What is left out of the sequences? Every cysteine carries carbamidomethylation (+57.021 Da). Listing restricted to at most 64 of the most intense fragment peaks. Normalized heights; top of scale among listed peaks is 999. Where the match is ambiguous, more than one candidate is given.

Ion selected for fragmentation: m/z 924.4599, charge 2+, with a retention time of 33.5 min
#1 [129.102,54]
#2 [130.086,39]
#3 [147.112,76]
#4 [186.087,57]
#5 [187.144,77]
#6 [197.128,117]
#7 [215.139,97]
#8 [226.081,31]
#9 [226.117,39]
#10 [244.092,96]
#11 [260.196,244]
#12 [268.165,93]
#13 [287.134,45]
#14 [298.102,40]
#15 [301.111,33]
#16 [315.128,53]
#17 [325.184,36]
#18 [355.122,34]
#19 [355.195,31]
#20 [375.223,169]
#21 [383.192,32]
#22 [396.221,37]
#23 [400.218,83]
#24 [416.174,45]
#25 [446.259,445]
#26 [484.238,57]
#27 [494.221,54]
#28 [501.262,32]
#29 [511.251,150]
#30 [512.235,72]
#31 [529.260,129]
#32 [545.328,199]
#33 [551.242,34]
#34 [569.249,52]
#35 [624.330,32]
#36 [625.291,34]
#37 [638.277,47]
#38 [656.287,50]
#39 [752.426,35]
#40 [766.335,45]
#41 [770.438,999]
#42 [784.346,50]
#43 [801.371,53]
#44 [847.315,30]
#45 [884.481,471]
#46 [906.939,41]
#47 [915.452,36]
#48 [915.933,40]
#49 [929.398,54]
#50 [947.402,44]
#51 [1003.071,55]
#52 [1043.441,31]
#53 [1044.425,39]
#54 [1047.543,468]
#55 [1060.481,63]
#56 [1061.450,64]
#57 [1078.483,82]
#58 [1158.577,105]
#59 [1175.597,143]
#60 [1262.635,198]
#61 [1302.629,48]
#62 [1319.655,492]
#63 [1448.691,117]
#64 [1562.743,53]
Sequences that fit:
  LTANEGSQYNPQVADLK	firm
PTMs: none
Calculated monoisotopic mass: 1846.9061 Da
Share of listed intensity explained: 89%
Cleavages seen: 14 of 16
Protein match: Peroxisome proliferator-activated receptor delta (PPARD, Q03181)
Residues: 160-176
Organism: Homo sapiens
Observed mass: 1846.905 Da
Residues the ladder does not order: L1-T2, P11-Q12
Fragment assignments:
129.102	y1-H2O
130.086	y1-NH3
147.112	y1
186.087	int(AN)
187.144	a2
197.128	b2-H2O
215.139	b2
226.081	int(NE-H2O)
226.117	int(PQ)
244.092	int(NE)
260.196	y2
268.165	b3-H2O
287.134	int(TAN)
301.111	int(NEG)
315.128	int(ANE)
325.184	int(PQV)
375.223	y3
383.192	b4-NH3
396.221	int(PQVA)
400.218	b4
416.174	int(TANE)
446.259	y4
501.262	a5
511.251	b5-H2O
512.235	b5-NH3
529.260	b5
545.328	y5
569.249	b6-NH3
624.330	int(PQVADL)
656.287	b7-NH3
752.426	y7-H2O
770.438	y7
784.346	b8-NH3
801.371	b8
884.481	y8
915.452	precursor-H2O++
947.402	b9-NH3
1047.543	y9
1061.450	b10-NH3
1078.483	b10
1158.577	y10-NH3
1175.597	y10
1262.635	y11
1302.629	y12-NH3
1319.655	y12
1448.691	y13
1562.743	y14

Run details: Sample origin: Homo sapiens. Fragmentation type: HCD.